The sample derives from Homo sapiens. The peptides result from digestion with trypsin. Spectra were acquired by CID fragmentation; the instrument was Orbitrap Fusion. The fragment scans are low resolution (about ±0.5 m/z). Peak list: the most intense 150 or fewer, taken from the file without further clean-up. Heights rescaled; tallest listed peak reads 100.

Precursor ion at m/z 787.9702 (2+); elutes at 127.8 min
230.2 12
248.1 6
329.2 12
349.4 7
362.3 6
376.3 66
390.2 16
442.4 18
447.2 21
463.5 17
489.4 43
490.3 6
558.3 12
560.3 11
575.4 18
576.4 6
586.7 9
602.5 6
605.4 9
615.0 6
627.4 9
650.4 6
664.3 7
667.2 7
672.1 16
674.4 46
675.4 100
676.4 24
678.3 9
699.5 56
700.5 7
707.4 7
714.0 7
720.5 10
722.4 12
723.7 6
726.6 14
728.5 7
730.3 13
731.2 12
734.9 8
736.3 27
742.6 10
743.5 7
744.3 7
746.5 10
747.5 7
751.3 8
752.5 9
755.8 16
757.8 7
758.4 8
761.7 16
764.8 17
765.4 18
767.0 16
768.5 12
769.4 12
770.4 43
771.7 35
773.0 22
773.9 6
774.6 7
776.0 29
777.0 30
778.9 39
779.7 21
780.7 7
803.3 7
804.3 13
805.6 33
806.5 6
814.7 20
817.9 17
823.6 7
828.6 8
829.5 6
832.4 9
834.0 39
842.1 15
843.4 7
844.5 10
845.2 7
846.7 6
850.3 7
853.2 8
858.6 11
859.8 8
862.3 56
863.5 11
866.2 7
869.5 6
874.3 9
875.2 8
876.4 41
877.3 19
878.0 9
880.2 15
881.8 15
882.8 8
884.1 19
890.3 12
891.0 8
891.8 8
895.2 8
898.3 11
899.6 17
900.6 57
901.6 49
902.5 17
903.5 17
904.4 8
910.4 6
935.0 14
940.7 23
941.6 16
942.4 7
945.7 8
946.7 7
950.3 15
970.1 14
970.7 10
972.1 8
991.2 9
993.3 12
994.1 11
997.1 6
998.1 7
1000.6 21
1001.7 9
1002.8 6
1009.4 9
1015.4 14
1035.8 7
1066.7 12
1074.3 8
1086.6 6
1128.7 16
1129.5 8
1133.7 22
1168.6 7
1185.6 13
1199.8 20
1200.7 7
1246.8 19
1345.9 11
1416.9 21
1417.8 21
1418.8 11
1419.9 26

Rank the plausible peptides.
[+229.1629]-C[+57.0215]GLDLIVQAK[+229.1629], probability 99%

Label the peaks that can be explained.
| m/z | ion |
|---|---|
| 675.4 | b(4) |
| 376.3 | y(1) |
| 900.6 | y(6) |
| 674.4 | y(4) |
| 770.4 | b(5)-18 |
| 778.9 | precursor-18^2 |
| 676.4 | b(4) M+1 |
| 447.2 | b(2) or y(2) |
| 1000.6 | b(7) |
| 1199.8 | b(9) |
| 575.4 | y(3) |
| 1128.7 | y(8) or b(8) |
| 390.2 | b(1) |
| 558.3 | y(3)-17 |
| 560.3 | b(3) |
| 1001.7 | b(7) M+1 |
| 1168.6 | y(9)-17 |
| 1200.7 | b(9) M+1 |
| 576.4 | y(3) M+1 |
| 362.3 | a(1) |

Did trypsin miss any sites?
Missed cleavages: none.